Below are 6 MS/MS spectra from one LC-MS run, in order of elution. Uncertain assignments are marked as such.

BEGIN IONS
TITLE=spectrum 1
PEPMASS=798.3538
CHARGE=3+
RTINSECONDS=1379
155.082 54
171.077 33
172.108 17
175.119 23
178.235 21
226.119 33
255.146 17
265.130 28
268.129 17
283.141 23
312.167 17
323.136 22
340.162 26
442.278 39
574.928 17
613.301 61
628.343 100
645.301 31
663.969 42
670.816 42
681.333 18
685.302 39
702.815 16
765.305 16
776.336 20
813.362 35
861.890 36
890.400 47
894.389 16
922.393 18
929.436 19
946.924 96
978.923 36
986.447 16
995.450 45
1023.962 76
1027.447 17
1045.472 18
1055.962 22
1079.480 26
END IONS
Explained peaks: 175.12 y1; 442.28 y4; 628.34 y6; 929.44 y9; 645.30 y12 2+; 702.82 y13 2+; 922.39 y18 2+; 978.92 y19 2+; 1027.45 y20 2+; 1055.96 y21 2+; 155.08 b2; 283.14 b3; 340.16 b4; 312.17 y3-NH3; 613.30 y12-CH4SO 2+; 670.82 y13-CH4SO 2+; 890.40 y18-CH4SO 2+; 946.92 y19-CH4SO 2+; 995.45 y20-CH4SO 2+; 1023.96 y21-CH4SO 2+; 265.13 b3-H2O; 323.14 b4-NH3; 255.15 a3; 268.13 internal GPP[Oxidation]
Likeliest peptide: GPQGPP[Oxidation]GPP[Oxidation]GDDGM[Oxidation]RGEDGEIGPR (confidence 35%)

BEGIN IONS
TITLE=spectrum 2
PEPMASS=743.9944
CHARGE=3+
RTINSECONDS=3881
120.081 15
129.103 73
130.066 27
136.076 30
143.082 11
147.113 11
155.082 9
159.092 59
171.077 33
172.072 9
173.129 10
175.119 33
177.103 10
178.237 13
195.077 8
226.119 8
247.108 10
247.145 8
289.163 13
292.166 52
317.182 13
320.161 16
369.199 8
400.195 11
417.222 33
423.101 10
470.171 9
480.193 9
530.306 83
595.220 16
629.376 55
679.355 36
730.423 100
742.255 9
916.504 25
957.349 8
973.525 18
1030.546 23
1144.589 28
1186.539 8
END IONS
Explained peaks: 175.12 y1; 289.16 y2; 417.22 y3; 530.31 y4; 629.38 y5; 730.42 y6; 916.50 y7; 973.53 y8; 1030.55 y9; 1144.59 y10; 320.16 b2; 480.19 b3; 595.22 b4; 742.26 b5; 957.35 b7; 400.20 y3-NH3; 129.10 a1; 292.17 a2; 172.07 internal NG; 423.10 internal C[Carbamidomethyl]DM[Oxidation]; 136.08 immonium Y; 159.09 immonium W
Likeliest peptide: [Carbamidomethyl]-VYC[Carbamidomethyl]DM[Oxidation]NTENGGWTVIQNR (confidence 70%)

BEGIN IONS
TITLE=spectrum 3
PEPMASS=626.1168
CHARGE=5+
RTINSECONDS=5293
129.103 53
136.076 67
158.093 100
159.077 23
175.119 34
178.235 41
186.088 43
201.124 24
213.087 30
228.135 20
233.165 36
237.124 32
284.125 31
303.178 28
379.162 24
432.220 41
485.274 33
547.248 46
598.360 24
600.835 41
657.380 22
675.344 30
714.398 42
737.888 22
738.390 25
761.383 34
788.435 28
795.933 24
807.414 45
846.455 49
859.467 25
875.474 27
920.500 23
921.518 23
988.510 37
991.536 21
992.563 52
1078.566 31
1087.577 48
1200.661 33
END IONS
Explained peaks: 303.18 y5 2+; 807.41 y7; 920.50 y8; 991.54 y9; 1078.57 y10; 737.89 y14 2+; 485.27 b5; 598.36 b6; 761.38 b15 2+; 129.10 y1-H2O; 738.39 y14 2+ 13C
Likeliest peptide: KVADALTN[Deamidated]AVAHVDDMPN[Deamidated]ALSALSDLHAHK (confidence 75%)

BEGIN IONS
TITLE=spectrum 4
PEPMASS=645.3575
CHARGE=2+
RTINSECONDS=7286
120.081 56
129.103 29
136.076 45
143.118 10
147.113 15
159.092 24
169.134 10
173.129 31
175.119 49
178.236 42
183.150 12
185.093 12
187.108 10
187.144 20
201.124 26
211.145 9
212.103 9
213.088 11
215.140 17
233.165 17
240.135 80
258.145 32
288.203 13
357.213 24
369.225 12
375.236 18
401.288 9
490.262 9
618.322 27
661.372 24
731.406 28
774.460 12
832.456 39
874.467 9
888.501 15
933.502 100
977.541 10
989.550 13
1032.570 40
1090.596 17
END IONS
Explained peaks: 175.12 y1; 288.20 y2; 375.24 y3; 490.26 y4; 618.32 y5; 731.41 y6; 832.46 y7; 933.50 y8; 1032.57 y9; 258.15 b2; 357.21 b3; 240.14 b2-H2O; 173.13 internal VT-CO; 187.14 internal TL-CO; 201.12 internal VT; 215.14 internal TL
Likeliest peptide: [Carbamyl]-TIVTTLQDSIR (confidence 85%)
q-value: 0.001

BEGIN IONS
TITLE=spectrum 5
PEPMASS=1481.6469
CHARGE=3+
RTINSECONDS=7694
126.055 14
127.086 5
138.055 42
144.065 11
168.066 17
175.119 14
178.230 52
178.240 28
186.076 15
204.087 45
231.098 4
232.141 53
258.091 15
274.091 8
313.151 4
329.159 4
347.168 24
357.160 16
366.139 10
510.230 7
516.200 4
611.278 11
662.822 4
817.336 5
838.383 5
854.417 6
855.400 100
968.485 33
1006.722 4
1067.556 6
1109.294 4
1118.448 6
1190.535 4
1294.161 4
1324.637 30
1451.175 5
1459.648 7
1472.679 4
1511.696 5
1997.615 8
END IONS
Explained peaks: 175.12 y1; 232.14 y2; 347.17 y3; 510.23 y4; 611.28 y5; 855.40 y7; 968.49 y8; 1067.56 y9; 1324.64 y11; 662.82 y11 2+; 329.16 y3-H2O; 516.20 b4-NH3; 1118.45 b10-H2O; 231.10 internal ET; 258.09 internal PC[Carbamidomethyl]; 357.16 internal PC[Carbamidomethyl]V
Likeliest peptide: QMLC[Carbamidomethyl]TC[Carbamidomethyl]LGN[Deamidated]GVSC[Carbamidomethyl]QETAVTQTYGGNSNGEPC[Carbamidomethyl]VLPFTYN[Deamidated]GR (confidence 20%); QMLC[Carbamidomethyl]TC[Carbamidomethyl]LGNGVSC[Carbamidomethyl]QETAVTQTYGGNSN[Deamidated]GEPC[Carbamidomethyl]VLPFTYN[Deamidated]GR (confidence 15%); QMLC[Carbamidomethyl]TC[Carbamidomethyl]LGNGVSC[Carbamidomethyl]QETAVTQTYGGNSNGEPC[Carbamidomethyl]VLPFTYN[Deamidated]GR with an M+1 precursor (confidence 15%); QMLC[Carbamidomethyl]TC[Carbamidomethyl]LGNGVSC[Carbamidomethyl]QETAVTQTYGGN[Deamidated]SNGEPC[Carbamidomethyl]VLPFTYN[Deamidated]GR (confidence 5%)

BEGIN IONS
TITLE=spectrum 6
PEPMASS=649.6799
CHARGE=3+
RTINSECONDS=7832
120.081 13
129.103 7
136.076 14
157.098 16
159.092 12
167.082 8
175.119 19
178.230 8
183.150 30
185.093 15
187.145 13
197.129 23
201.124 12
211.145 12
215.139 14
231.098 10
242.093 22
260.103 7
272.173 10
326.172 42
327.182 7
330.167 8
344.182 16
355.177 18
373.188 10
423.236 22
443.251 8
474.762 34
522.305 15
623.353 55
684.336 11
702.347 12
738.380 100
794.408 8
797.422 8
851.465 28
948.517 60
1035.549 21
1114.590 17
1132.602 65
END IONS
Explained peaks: 175.12 y1; 423.24 y3; 522.31 y4; 623.35 y5; 738.38 y6; 851.47 y7; 948.52 y8; 474.76 y8 2+; 1035.55 y9; 1132.60 y10; 215.14 b2; 344.18 b3; 443.25 b4; 702.35 b6; 1114.59 y10-H2O; 197.13 b2-H2O; 326.17 b3-H2O; 684.34 b6-H2O; 797.42 b7-H2O; 187.15 a2; 157.10 internal PS-CO; 167.08 internal PS-H2O; 183.15 internal IP-CO; 185.09 internal PS; 201.12 internal TV; 211.15 internal IP; 231.10 internal TE; 260.10 internal W[Oxidation]G; 330.17 internal TEV; 373.19 internal W[Oxidation]GI; 120.08 immonium F; 159.09 immonium W
Likeliest peptide: ITEVW[Oxidation]GIPSPIDTVFTR (confidence 75%)

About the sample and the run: Organism: Homo sapiens. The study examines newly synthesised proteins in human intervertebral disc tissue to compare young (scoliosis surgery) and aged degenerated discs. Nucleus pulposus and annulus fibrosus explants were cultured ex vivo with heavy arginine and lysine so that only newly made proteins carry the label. Conditions of this sample: material: nucleus pulposus; treatment: ex vivo explant culture with heavy arginine and lysine in hypoxia (1% oxygen); time: 7 days; medium: arginine- and lysine-free alpha-MEM with 10% dialysed FBS, Arg6 and Lys4. The peptides result from digestion with trypsin. MS instrument: Orbitrap Fusion Lumos | fragmentation: HCD.